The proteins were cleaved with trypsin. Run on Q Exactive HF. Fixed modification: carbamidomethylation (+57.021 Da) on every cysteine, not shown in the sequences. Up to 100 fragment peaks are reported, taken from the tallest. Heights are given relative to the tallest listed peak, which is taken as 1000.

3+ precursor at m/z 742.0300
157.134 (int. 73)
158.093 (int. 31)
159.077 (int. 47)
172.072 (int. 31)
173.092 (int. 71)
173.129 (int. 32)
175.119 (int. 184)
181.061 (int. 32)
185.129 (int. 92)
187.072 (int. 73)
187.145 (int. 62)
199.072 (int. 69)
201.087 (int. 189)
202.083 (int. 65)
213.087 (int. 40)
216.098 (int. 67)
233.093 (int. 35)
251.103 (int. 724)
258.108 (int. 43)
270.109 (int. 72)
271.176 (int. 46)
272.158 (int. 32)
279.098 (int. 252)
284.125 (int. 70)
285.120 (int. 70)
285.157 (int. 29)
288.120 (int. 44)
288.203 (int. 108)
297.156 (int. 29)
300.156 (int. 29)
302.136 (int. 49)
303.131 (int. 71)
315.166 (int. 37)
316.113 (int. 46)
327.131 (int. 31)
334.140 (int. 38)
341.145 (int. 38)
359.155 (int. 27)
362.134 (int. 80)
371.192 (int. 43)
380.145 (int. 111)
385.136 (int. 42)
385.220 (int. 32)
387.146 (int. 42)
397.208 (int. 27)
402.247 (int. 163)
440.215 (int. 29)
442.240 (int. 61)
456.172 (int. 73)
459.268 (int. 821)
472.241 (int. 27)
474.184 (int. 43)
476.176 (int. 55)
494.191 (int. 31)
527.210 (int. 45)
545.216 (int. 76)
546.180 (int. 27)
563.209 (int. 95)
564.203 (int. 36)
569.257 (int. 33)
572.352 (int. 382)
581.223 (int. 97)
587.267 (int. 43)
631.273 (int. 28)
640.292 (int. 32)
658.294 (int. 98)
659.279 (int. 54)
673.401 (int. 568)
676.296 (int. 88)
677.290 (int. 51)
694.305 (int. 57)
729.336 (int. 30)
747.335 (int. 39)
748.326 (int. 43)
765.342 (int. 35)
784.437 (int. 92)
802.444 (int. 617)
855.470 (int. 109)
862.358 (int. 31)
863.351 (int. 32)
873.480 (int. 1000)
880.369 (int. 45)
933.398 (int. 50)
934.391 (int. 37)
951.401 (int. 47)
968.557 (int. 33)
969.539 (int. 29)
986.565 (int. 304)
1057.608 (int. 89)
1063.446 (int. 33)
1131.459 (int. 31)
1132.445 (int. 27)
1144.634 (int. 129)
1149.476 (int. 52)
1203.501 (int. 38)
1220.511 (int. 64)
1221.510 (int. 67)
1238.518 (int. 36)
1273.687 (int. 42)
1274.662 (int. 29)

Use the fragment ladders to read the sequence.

The precursor is at m/z 742.0300, its charge is 3+, and its neutral mass is 2223.068 Da.

y series, C-terminal residue first, counted from water plus a proton (19.018):
y1 175.119: +156.101 = R
y2 288.203: +113.084 = L/I
y3 402.247: +114.044 = N
y4 459.268: +57.021 = G
y5 572.352: +113.084 = L/I
y6 673.401: +101.049 = T
y7 802.444: +129.043 = E
y8 873.480: +71.036 = A
y9 986.565: +113.085 = L/I
y10 1057.608: +71.043 = A
y11 1144.634: +87.026 = S
y12 1273.687: +129.053 = E
Subtracting the last y ion from MH+: 950.39 = an unresolved gap

We read the b series from the N-terminus, starting from a proton (1.007):
b2 279.098: +278.091 = a gap that may be D + Y, or F + M, or M + M(+15.99) (this step gives no order)
b3 380.145: +101.047 = T
b4 494.191: +114.046 = N
b5 581.223: +87.032 = S
b6 694.305: +113.082 = L/I
b7 765.342: +71.037 = A
b8 880.369: +115.027 = D
b9 951.401: +71.032 = A
b ion 1238.518: +287.117 = a gap that may be T + W (this step gives no order)

What the steps support is [278.091 Da]TNSLADAESALAETLGNLR; they leave the rest open. I and L are not distinguished.

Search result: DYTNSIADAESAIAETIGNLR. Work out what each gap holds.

278.091: DY, 278.090 by calculation
The whole peptide comes to 2223.066 Da, against 2223.068 measured.

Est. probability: 99%
Ion assignments:
ion	m/z
internal-IA-CO	157.13
y1-NH3+	158.09
internal-SA	159.08
internal-GN	172.07
internal-AE-CO	173.09
y1+	175.12
internal-IA	185.13
internal-AD	187.07
internal-AE	201.09
internal-NS	202.08
internal-TN	216.10
a2+	251.10
internal-ADA	258.11
internal-AES-H2O	270.11
y2-NH3+	271.18
b2+	279.10
internal-AET-H2O	284.13
internal-TNS-H2O	285.12
internal-IGN	285.16
internal-AES	288.12
y2+	288.20
internal-NSI-H2O	297.16
internal-IAD	300.16
internal-AET	302.14
internal-TNS	303.13
internal-NSI	315.17
internal-DAE	316.11
internal-AESA	359.16
b3-H2O+	362.13
internal-IADA	371.19
b3+	380.15
y3-NH3+	385.22
y3+	402.25
y4-NH3+	442.24
y4+	459.27
b4-H2O+	476.18
b4+	494.19
b5-H2O+	563.21
y5+	572.35
b5+	581.22
y6+	673.40
b6-H2O+	676.30
b6+	694.31
b7-H2O+	747.34
b7+	765.34
y7-H2O+	784.44
y7+	802.44
y8-H2O+	855.47
b8-H2O+	862.36
y8+	873.48
b8+	880.37
b9-H2O+	933.40
b9+	951.40
y9-H2O+	968.56
y9-NH3+	969.54
y9+	986.57
y10+	1057.61
y11+	1144.63
b11-H2O+	1149.48
b12-H2O+	1220.51
b12-H2O+ iso1	1221.51
b12+	1238.52
y12+	1273.69